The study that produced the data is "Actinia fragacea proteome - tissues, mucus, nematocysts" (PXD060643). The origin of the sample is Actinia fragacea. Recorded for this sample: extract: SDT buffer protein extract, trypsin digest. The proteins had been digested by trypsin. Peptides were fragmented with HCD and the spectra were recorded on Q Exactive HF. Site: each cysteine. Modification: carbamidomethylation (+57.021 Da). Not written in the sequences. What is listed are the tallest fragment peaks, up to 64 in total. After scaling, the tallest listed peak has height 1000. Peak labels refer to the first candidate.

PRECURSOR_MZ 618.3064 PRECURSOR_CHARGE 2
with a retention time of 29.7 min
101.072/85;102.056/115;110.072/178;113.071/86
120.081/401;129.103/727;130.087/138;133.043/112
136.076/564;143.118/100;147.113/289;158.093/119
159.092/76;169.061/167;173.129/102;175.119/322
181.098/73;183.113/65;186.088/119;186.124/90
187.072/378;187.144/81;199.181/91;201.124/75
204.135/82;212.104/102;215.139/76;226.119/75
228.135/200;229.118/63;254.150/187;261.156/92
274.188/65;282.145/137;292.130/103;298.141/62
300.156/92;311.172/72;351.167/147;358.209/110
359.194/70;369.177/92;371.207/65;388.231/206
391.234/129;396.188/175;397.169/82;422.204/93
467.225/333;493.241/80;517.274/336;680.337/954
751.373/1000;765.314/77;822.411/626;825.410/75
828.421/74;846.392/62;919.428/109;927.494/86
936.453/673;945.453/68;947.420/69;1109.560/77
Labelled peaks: 751.37 y6; 680.34 y5; 936.45 y8; 822.41 y7; 136.08 immonium Y; 187.07 b2; 517.27 y4; 467.23 b5-H2O; 175.12 y1; 388.23 y3; 228.14 int(LN); 396.19 b4-H2O; 169.06 b2-H2O; 282.15 b3-H2O; 186.09 int(NA); 158.09 y1-NH3; 102.06 a1; 919.43 y8-NH3; 300.16 b3; 397.17 b4-NH3; 371.21 y3-NH3; 274.19 y2
Likeliest peptide: EGLNAAYENVR
Probability: 99%
Competing matches: none in contention
Modifications: none
Chemical formula: C52H82N16O19
Theoretical neutral mass: 1234.5942 Da
Precursor error: +3.3 ppm